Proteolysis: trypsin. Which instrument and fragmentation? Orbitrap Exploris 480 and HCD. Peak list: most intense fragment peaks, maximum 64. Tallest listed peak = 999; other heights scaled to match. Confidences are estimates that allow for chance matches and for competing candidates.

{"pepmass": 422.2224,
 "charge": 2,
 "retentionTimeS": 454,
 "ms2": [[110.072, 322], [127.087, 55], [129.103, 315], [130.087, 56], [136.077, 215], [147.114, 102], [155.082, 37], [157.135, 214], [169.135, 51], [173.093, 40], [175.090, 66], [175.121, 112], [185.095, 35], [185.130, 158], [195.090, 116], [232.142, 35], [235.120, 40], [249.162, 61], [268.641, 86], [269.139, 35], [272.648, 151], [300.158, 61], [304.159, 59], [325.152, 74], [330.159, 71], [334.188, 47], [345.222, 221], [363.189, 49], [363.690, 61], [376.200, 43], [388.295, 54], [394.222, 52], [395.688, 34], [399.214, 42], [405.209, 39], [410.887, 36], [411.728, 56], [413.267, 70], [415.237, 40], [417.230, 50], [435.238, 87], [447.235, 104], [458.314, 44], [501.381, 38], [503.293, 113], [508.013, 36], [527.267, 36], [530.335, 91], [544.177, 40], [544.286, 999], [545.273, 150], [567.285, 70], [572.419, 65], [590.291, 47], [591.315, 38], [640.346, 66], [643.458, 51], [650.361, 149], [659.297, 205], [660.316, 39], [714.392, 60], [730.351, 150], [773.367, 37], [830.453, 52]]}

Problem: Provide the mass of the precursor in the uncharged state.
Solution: It comes to 842.430 Da, via (m/z − 1.00728) × 2.

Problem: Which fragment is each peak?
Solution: {"544.286": "y(5)", "157.135": "a(2)", "185.130": "b(2)", "272.648": "y(5)²⁺", "730.351": "y(7)", "175.121": "y(1)", "447.235": "y(4)", "330.159": "y(6)²⁺", "300.158": "b(3)", "376.200": "y(3)", "527.267": "y(5)-NH3"}

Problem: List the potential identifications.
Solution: LADPANSR
Confidence: confident

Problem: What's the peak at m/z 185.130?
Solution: m/z 185.130 is identified as b(2), representing the first 2 residues (LA), charge 1+.

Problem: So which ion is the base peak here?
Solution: Peak m/z 544.286 -> y(5): the last 5 residues (PANSR), charge 1+.

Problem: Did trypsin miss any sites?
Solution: None.

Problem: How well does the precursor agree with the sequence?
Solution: Calculation gives m/z 422.2196, hence an error of +6.7 ppm.